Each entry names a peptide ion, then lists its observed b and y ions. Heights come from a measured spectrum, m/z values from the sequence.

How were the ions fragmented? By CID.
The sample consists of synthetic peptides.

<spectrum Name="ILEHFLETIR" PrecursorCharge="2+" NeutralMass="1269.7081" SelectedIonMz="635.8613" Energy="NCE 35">
<peakList>
<pt m_z="227.175" i="9" annotation="b2"/>
<pt m_z="288.203" i="4" annotation="y2"/>
<pt m_z="316.192" i="1" annotation="y5^2+"/>
<pt m_z="320.676" i="1" annotation="b5^2+"/>
<pt m_z="356.218" i="4" annotation="b3"/>
<pt m_z="377.218" i="1" annotation="b6^2+"/>
<pt m_z="389.251" i="32" annotation="y3"/>
<pt m_z="441.740" i="1" annotation="b7^2+"/>
<pt m_z="458.256" i="88" annotation="y7^2+"/>
<pt m_z="492.263" i="1" annotation="b8^2+"/>
<pt m_z="493.277" i="21" annotation="b4"/>
<pt m_z="518.293" i="33" annotation="y4"/>
<pt m_z="522.777" i="56" annotation="y8^2+"/>
<pt m_z="579.319" i="52" annotation="y9^2+"/>
<pt m_z="631.377" i="27" annotation="y5"/>
<pt m_z="640.345" i="5" annotation="b5"/>
<pt m_z="753.429" i="15" annotation="b6"/>
<pt m_z="778.446" i="100" annotation="y6"/>
<pt m_z="882.472" i="16" annotation="b7"/>
<pt m_z="915.505" i="46" annotation="y7"/>
<pt m_z="983.520" i="4" annotation="b8"/>
<pt m_z="1044.547" i="41" annotation="y8"/>
<pt m_z="1096.604" i="3" annotation="b9"/>
<pt m_z="1157.631" i="2" annotation="y9"/>
</peakList>
</spectrum>

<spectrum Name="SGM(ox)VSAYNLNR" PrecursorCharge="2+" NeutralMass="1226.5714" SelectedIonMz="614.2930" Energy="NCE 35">
<peakList>
<pt m_z="175.119" i="1" annotation="y1"/>
<pt m_z="289.162" i="12" annotation="y2"/>
<pt m_z="292.096" i="22" annotation="b3"/>
<pt m_z="340.180" i="1" annotation="y5^2+"/>
<pt m_z="391.165" i="25" annotation="b4"/>
<pt m_z="402.246" i="12" annotation="y3"/>
<pt m_z="419.214" i="1" annotation="y7^2+"/>
<pt m_z="468.749" i="2" annotation="y8^2+"/>
<pt m_z="478.197" i="17" annotation="b5"/>
<pt m_z="516.289" i="31" annotation="y4"/>
<pt m_z="542.266" i="26" annotation="y9^2+"/>
<pt m_z="549.234" i="18" annotation="b6"/>
<pt m_z="570.777" i="4" annotation="y10^2+"/>
<pt m_z="679.352" i="51" annotation="y5"/>
<pt m_z="712.297" i="18" annotation="b7"/>
<pt m_z="750.389" i="43" annotation="y6"/>
<pt m_z="826.340" i="4" annotation="b8"/>
<pt m_z="837.421" i="100" annotation="y7"/>
<pt m_z="936.490" i="32" annotation="y8"/>
<pt m_z="939.424" i="10" annotation="b9"/>
<pt m_z="1053.467" i="5" annotation="b10"/>
<pt m_z="1083.525" i="1" annotation="y9"/>
<pt m_z="1140.547" i="1" annotation="y10"/>
</peakList>
</spectrum>

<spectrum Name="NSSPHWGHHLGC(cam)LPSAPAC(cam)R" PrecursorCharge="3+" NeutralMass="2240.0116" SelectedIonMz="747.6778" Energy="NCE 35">
<peakList>
<pt m_z="252.123" i="1" annotation="y4^2+"/>
<pt m_z="262.117" i="1" annotation="b5^2+"/>
<pt m_z="287.642" i="1" annotation="y5^2+"/>
<pt m_z="289.114" i="1" annotation="b3"/>
<pt m_z="331.158" i="3" annotation="y6^2+"/>
<pt m_z="335.150" i="1" annotation="y2"/>
<pt m_z="355.156" i="1" annotation="b6^2+"/>
<pt m_z="379.684" i="6" annotation="y7^2+"/>
<pt m_z="383.667" i="1" annotation="b7^2+"/>
<pt m_z="386.167" i="1" annotation="b4"/>
<pt m_z="406.187" i="1" annotation="y3"/>
<pt m_z="436.226" i="1" annotation="y8^2+"/>
<pt m_z="452.196" i="2" annotation="b8^2+"/>
<pt m_z="503.239" i="18" annotation="y4"/>
<pt m_z="516.242" i="2" annotation="y9^2+"/>
<pt m_z="520.726" i="15" annotation="b9^2+"/>
<pt m_z="523.226" i="4" annotation="b5"/>
<pt m_z="544.752" i="1" annotation="y10^2+"/>
<pt m_z="574.277" i="6" annotation="y5"/>
<pt m_z="577.268" i="16" annotation="b10^2+"/>
<pt m_z="601.294" i="7" annotation="y11^2+"/>
<pt m_z="605.779" i="9" annotation="b11^2+"/>
<pt m_z="661.309" i="13" annotation="y6"/>
<pt m_z="669.824" i="11" annotation="y12^2+"/>
<pt m_z="685.794" i="37" annotation="b12^2+"/>
<pt m_z="709.305" i="9" annotation="b6"/>
<pt m_z="738.353" i="32" annotation="y13^2+"/>
<pt m_z="742.336" i="1" annotation="b13^2+"/>
<pt m_z="758.361" i="100" annotation="y7"/>
<pt m_z="766.864" i="7" annotation="y14^2+"/>
<pt m_z="790.862" i="3" annotation="b14^2+"/>
<pt m_z="834.378" i="4" annotation="b15^2+"/>
<pt m_z="859.904" i="26" annotation="y15^2+"/>
<pt m_z="869.897" i="6" annotation="b16^2+"/>
<pt m_z="871.445" i="12" annotation="y8"/>
<pt m_z="903.386" i="7" annotation="b8"/>
<pt m_z="928.433" i="7" annotation="y16^2+"/>
<pt m_z="1031.476" i="6" annotation="y9"/>
<pt m_z="1033.957" i="2" annotation="b19^2+"/>
<pt m_z="1040.445" i="7" annotation="b9"/>
<pt m_z="1063.992" i="1" annotation="y19^2+"/>
<pt m_z="1088.498" i="25" annotation="y10"/>
<pt m_z="1153.529" i="1" annotation="b10"/>
<pt m_z="1201.582" i="7" annotation="y11"/>
<pt m_z="1210.550" i="1" annotation="b11"/>
<pt m_z="1338.641" i="1" annotation="y12"/>
<pt m_z="1370.581" i="1" annotation="b12"/>
<pt m_z="1475.699" i="1" annotation="y13"/>
<pt m_z="1483.665" i="2" annotation="b13"/>
<pt m_z="1532.721" i="1" annotation="y14"/>
</peakList>
</spectrum>

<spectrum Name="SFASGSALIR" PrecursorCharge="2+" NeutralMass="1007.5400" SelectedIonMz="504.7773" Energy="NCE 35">
<peakList>
<pt m_z="175.119" i="5" annotation="y1"/>
<pt m_z="235.108" i="39" annotation="b2"/>
<pt m_z="280.182" i="1" annotation="y5^2+"/>
<pt m_z="288.203" i="10" annotation="y2"/>
<pt m_z="306.145" i="21" annotation="b3"/>
<pt m_z="308.692" i="1" annotation="y6^2+"/>
<pt m_z="352.208" i="1" annotation="y7^2+"/>
<pt m_z="387.727" i="8" annotation="y8^2+"/>
<pt m_z="393.177" i="14" annotation="b4"/>
<pt m_z="401.287" i="8" annotation="y3"/>
<pt m_z="450.198" i="4" annotation="b5"/>
<pt m_z="461.261" i="3" annotation="y9^2+"/>
<pt m_z="472.324" i="10" annotation="y4"/>
<pt m_z="537.230" i="3" annotation="b6"/>
<pt m_z="559.356" i="12" annotation="y5"/>
<pt m_z="608.267" i="3" annotation="b7"/>
<pt m_z="616.378" i="38" annotation="y6"/>
<pt m_z="703.410" i="60" annotation="y7"/>
<pt m_z="721.352" i="6" annotation="b8"/>
<pt m_z="774.447" i="100" annotation="y8"/>
<pt m_z="834.436" i="7" annotation="b9"/>
<pt m_z="921.515" i="1" annotation="y9"/>
</peakList>
</spectrum>

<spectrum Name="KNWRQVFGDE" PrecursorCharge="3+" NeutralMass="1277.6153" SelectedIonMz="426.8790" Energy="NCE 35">
<peakList>
<pt m_z="148.060" i="11" annotation="y1"/>
<pt m_z="215.116" i="1" annotation="b3^2+"/>
<pt m_z="243.145" i="1" annotation="b2"/>
<pt m_z="263.087" i="3" annotation="y2"/>
<pt m_z="293.166" i="1" annotation="b4^2+"/>
<pt m_z="320.109" i="3" annotation="y3"/>
<pt m_z="357.196" i="1" annotation="b5^2+"/>
<pt m_z="406.730" i="25" annotation="b6^2+"/>
<pt m_z="425.706" i="1" annotation="y7^2+"/>
<pt m_z="467.177" i="5" annotation="y4"/>
<pt m_z="480.264" i="27" annotation="b7^2+"/>
<pt m_z="508.775" i="22" annotation="b8^2+"/>
<pt m_z="566.246" i="100" annotation="y5"/>
<pt m_z="566.288" i="100" annotation="b9^2+"/>
<pt m_z="575.767" i="1" annotation="y9^2+"/>
<pt m_z="585.326" i="1" annotation="b4"/>
<pt m_z="694.304" i="1" annotation="y6"/>
<pt m_z="713.384" i="1" annotation="b5"/>
<pt m_z="850.405" i="1" annotation="y7"/>
</peakList>
</spectrum>

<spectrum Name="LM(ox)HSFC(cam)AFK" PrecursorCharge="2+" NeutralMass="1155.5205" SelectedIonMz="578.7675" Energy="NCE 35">
<peakList>
<pt m_z="243.112" i="1" annotation="b4^2+"/>
<pt m_z="261.127" i="12" annotation="b2"/>
<pt m_z="263.128" i="1" annotation="y4^2+"/>
<pt m_z="294.181" i="4" annotation="y2"/>
<pt m_z="365.218" i="3" annotation="y3"/>
<pt m_z="380.178" i="2" annotation="y6^2+"/>
<pt m_z="398.186" i="7" annotation="b3"/>
<pt m_z="432.181" i="2" annotation="b7^2+"/>
<pt m_z="448.708" i="93" annotation="y7^2+"/>
<pt m_z="485.218" i="5" annotation="b4"/>
<pt m_z="505.715" i="2" annotation="b8^2+"/>
<pt m_z="522.226" i="28" annotation="y8^2+"/>
<pt m_z="525.249" i="7" annotation="y4"/>
<pt m_z="632.286" i="2" annotation="b5"/>
<pt m_z="672.317" i="14" annotation="y5"/>
<pt m_z="759.349" i="38" annotation="y6"/>
<pt m_z="792.317" i="3" annotation="b6"/>
<pt m_z="863.354" i="7" annotation="b7"/>
<pt m_z="896.408" i="100" annotation="y7"/>
<pt m_z="1010.422" i="13" annotation="b8"/>
<pt m_z="1043.444" i="1" annotation="y8"/>
</peakList>
</spectrum>

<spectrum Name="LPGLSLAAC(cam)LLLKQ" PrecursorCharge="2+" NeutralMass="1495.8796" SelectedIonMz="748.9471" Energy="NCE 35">
<peakList>
<pt m_z="211.144" i="1" annotation="b2"/>
<pt m_z="268.166" i="9" annotation="b3"/>
<pt m_z="275.171" i="25" annotation="y2"/>
<pt m_z="381.250" i="9" annotation="b4"/>
<pt m_z="388.255" i="24" annotation="y3"/>
<pt m_z="423.249" i="1" annotation="y7^2+"/>
<pt m_z="468.282" i="10" annotation="b5"/>
<pt m_z="501.340" i="13" annotation="y4"/>
<pt m_z="515.310" i="1" annotation="y9^2+"/>
<pt m_z="558.826" i="1" annotation="y10^2+"/>
<pt m_z="581.366" i="13" annotation="b6"/>
<pt m_z="614.424" i="11" annotation="y5"/>
<pt m_z="615.368" i="5" annotation="y11^2+"/>
<pt m_z="652.403" i="16" annotation="b7"/>
<pt m_z="675.913" i="9" annotation="b13^2+"/>
<pt m_z="692.405" i="80" annotation="y13^2+"/>
<pt m_z="723.440" i="11" annotation="b8"/>
<pt m_z="774.454" i="27" annotation="y6"/>
<pt m_z="845.491" i="48" annotation="y7"/>
<pt m_z="883.471" i="16" annotation="b9"/>
<pt m_z="916.528" i="49" annotation="y8"/>
<pt m_z="996.555" i="45" annotation="b10"/>
<pt m_z="1029.613" i="23" annotation="y9"/>
<pt m_z="1109.639" i="90" annotation="b11"/>
<pt m_z="1116.645" i="54" annotation="y10"/>
<pt m_z="1222.723" i="100" annotation="b12"/>
<pt m_z="1229.729" i="4" annotation="y11"/>
<pt m_z="1286.750" i="16" annotation="y12"/>
<pt m_z="1350.818" i="34" annotation="b13"/>
<pt m_z="1383.803" i="2" annotation="y13"/>
</peakList>
</spectrum>

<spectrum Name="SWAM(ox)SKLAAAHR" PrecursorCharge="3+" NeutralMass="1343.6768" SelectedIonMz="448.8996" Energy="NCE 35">
<peakList>
<pt m_z="175.119" i="4" annotation="y1"/>
<pt m_z="192.111" i="1" annotation="y3^2+"/>
<pt m_z="227.630" i="4" annotation="y4^2+"/>
<pt m_z="263.148" i="2" annotation="y5^2+"/>
<pt m_z="274.119" i="16" annotation="b2"/>
<pt m_z="312.178" i="3" annotation="y2"/>
<pt m_z="319.690" i="2" annotation="y6^2+"/>
<pt m_z="345.156" i="3" annotation="b3"/>
<pt m_z="354.163" i="2" annotation="b6^2+"/>
<pt m_z="383.215" i="11" annotation="y3"/>
<pt m_z="410.705" i="19" annotation="b7^2+"/>
<pt m_z="427.254" i="21" annotation="y8^2+"/>
<pt m_z="454.252" i="8" annotation="y4"/>
<pt m_z="481.742" i="2" annotation="b9^2+"/>
<pt m_z="492.191" i="3" annotation="b4"/>
<pt m_z="500.771" i="8" annotation="y9^2+"/>
<pt m_z="517.260" i="2" annotation="b10^2+"/>
<pt m_z="525.289" i="5" annotation="y5"/>
<pt m_z="536.290" i="100" annotation="y10^2+"/>
<pt m_z="579.223" i="6" annotation="b5"/>
<pt m_z="585.790" i="6" annotation="b11^2+"/>
<pt m_z="629.330" i="5" annotation="y11^2+"/>
<pt m_z="638.373" i="2" annotation="y6"/>
<pt m_z="707.318" i="2" annotation="b6"/>
<pt m_z="766.468" i="1" annotation="y7"/>
<pt m_z="820.402" i="1" annotation="b7"/>
<pt m_z="853.500" i="1" annotation="y8"/>
<pt m_z="891.439" i="1" annotation="b8"/>
<pt m_z="962.476" i="1" annotation="b9"/>
<pt m_z="1000.536" i="1" annotation="y9"/>
<pt m_z="1033.514" i="1" annotation="b10"/>
</peakList>
</spectrum>

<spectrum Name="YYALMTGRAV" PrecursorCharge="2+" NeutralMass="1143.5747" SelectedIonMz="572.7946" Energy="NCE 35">
<peakList>
<pt m_z="189.123" i="3" annotation="y2"/>
<pt m_z="252.150" i="1" annotation="y5^2+"/>
<pt m_z="317.671" i="1" annotation="y6^2+"/>
<pt m_z="327.134" i="37" annotation="b2"/>
<pt m_z="345.224" i="8" annotation="y3"/>
<pt m_z="374.213" i="1" annotation="y7^2+"/>
<pt m_z="398.171" i="53" annotation="b3"/>
<pt m_z="402.246" i="48" annotation="y4"/>
<pt m_z="409.731" i="2" annotation="y8^2+"/>
<pt m_z="478.737" i="15" annotation="b8^2+"/>
<pt m_z="491.263" i="4" annotation="y9^2+"/>
<pt m_z="503.294" i="75" annotation="y5"/>
<pt m_z="511.255" i="31" annotation="b4"/>
<pt m_z="514.255" i="26" annotation="b9^2+"/>
<pt m_z="634.334" i="100" annotation="y6"/>
<pt m_z="642.296" i="30" annotation="b5"/>
<pt m_z="743.343" i="18" annotation="b6"/>
<pt m_z="747.418" i="41" annotation="y7"/>
<pt m_z="800.365" i="10" annotation="b7"/>
<pt m_z="818.455" i="93" annotation="y8"/>
<pt m_z="956.466" i="18" annotation="b8"/>
<pt m_z="981.519" i="2" annotation="y9"/>
<pt m_z="1027.503" i="10" annotation="b9"/>
</peakList>
</spectrum>

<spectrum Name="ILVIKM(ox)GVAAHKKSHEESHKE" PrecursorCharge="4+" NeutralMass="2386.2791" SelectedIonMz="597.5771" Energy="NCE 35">
<peakList>
<pt m_z="210.434" i="1" annotation="y5^3+"/>
<pt m_z="227.175" i="26" annotation="b2"/>
<pt m_z="253.449" i="1" annotation="y6^3+"/>
<pt m_z="276.155" i="8" annotation="y2"/>
<pt m_z="284.215" i="2" annotation="b5^2+"/>
<pt m_z="299.135" i="1" annotation="y7^3+"/>
<pt m_z="315.148" i="2" annotation="y5^2+"/>
<pt m_z="326.244" i="11" annotation="b3"/>
<pt m_z="328.146" i="1" annotation="y8^3+"/>
<pt m_z="370.844" i="4" annotation="y9^3+"/>
<pt m_z="379.669" i="4" annotation="y6^2+"/>
<pt m_z="413.214" i="2" annotation="y3"/>
<pt m_z="413.542" i="2" annotation="y10^3+"/>
<pt m_z="426.597" i="3" annotation="b12^3+"/>
<pt m_z="435.778" i="3" annotation="b8^2+"/>
<pt m_z="439.328" i="8" annotation="b4"/>
<pt m_z="448.199" i="6" annotation="y7^2+"/>
<pt m_z="459.229" i="12" annotation="y11^3+"/>
<pt m_z="469.295" i="5" annotation="b13^3+"/>
<pt m_z="498.306" i="3" annotation="b14^3+"/>
<pt m_z="500.246" i="15" annotation="y4"/>
<pt m_z="506.587" i="17" annotation="y13^3+"/>
<pt m_z="506.815" i="17" annotation="b10^2+"/>
<pt m_z="539.609" i="12" annotation="y14^3+"/>
<pt m_z="555.762" i="14" annotation="y9^2+"/>
<pt m_z="558.617" i="22" annotation="y15^3+"/>
<pt m_z="567.423" i="17" annotation="b5"/>
<pt m_z="575.344" i="19" annotation="b11^2+"/>
<pt m_z="587.006" i="9" annotation="b16^3+"/>
<pt m_z="607.628" i="12" annotation="y16^3+"/>
<pt m_z="619.810" i="16" annotation="y10^2+"/>
<pt m_z="629.289" i="40" annotation="y5"/>
<pt m_z="639.392" i="24" annotation="b12^2+"/>
<pt m_z="659.031" i="12" annotation="b18^3+"/>
<pt m_z="688.021" i="95" annotation="y18^3+"/>
<pt m_z="688.339" i="95" annotation="y11^2+"/>
<pt m_z="703.439" i="9" annotation="b13^2+"/>
<pt m_z="704.718" i="53" annotation="b19^3+"/>
<pt m_z="714.458" i="6" annotation="b6"/>
<pt m_z="723.858" i="19" annotation="y12^2+"/>
<pt m_z="746.955" i="7" annotation="b14^2+"/>
<pt m_z="747.416" i="36" annotation="b20^3+"/>
<pt m_z="758.332" i="12" annotation="y6"/>
<pt m_z="758.739" i="100" annotation="y20^3+"/>
<pt m_z="759.376" i="100" annotation="y13^2+"/>
<pt m_z="771.480" i="38" annotation="b7"/>
<pt m_z="815.485" i="5" annotation="b15^2+"/>
<pt m_z="837.421" i="22" annotation="y15^2+"/>
<pt m_z="870.548" i="5" annotation="b8"/>
<pt m_z="880.006" i="5" annotation="b16^2+"/>
<pt m_z="895.390" i="3" annotation="y7"/>
<pt m_z="910.939" i="32" annotation="y16^2+"/>
<pt m_z="941.585" i="2" annotation="b9"/>
<pt m_z="944.527" i="3" annotation="b17^2+"/>
<pt m_z="974.987" i="11" annotation="y17^2+"/>
<pt m_z="982.422" i="7" annotation="y8"/>
<pt m_z="1012.622" i="3" annotation="b10"/>
<pt m_z="1031.529" i="1" annotation="y18^2+"/>
<pt m_z="1056.573" i="1" annotation="b19^2+"/>
<pt m_z="1110.517" i="3" annotation="y9"/>
<pt m_z="1238.612" i="1" annotation="y10"/>
<pt m_z="1375.671" i="1" annotation="y11"/>
<pt m_z="1517.745" i="1" annotation="y13"/>
</peakList>
</spectrum>

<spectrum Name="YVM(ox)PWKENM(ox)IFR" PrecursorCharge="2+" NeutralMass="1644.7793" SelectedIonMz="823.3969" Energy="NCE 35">
<peakList>
<pt m_z="263.139" i="7" annotation="b2"/>
<pt m_z="322.187" i="5" annotation="y2"/>
<pt m_z="410.174" i="23" annotation="b3"/>
<pt m_z="411.204" i="3" annotation="b6^2+"/>
<pt m_z="413.200" i="1" annotation="y6^2+"/>
<pt m_z="435.271" i="4" annotation="y3"/>
<pt m_z="477.247" i="2" annotation="y7^2+"/>
<pt m_z="507.227" i="1" annotation="b4"/>
<pt m_z="570.287" i="4" annotation="y8^2+"/>
<pt m_z="582.307" i="2" annotation="y4"/>
<pt m_z="618.813" i="36" annotation="y9^2+"/>
<pt m_z="662.807" i="1" annotation="b10^2+"/>
<pt m_z="692.331" i="58" annotation="y10^2+"/>
<pt m_z="693.307" i="7" annotation="b5"/>
<pt m_z="696.350" i="14" annotation="y5"/>
<pt m_z="736.341" i="3" annotation="b11^2+"/>
<pt m_z="741.865" i="8" annotation="y11^2+"/>
<pt m_z="825.392" i="1" annotation="y6"/>
<pt m_z="950.444" i="5" annotation="b7"/>
<pt m_z="953.487" i="16" annotation="y7"/>
<pt m_z="1064.487" i="2" annotation="b8"/>
<pt m_z="1139.567" i="6" annotation="y8"/>
<pt m_z="1211.522" i="1" annotation="b9"/>
<pt m_z="1236.619" i="100" annotation="y9"/>
<pt m_z="1324.606" i="1" annotation="b10"/>
<pt m_z="1383.655" i="4" annotation="y10"/>
<pt m_z="1471.675" i="4" annotation="b11"/>
</peakList>
</spectrum>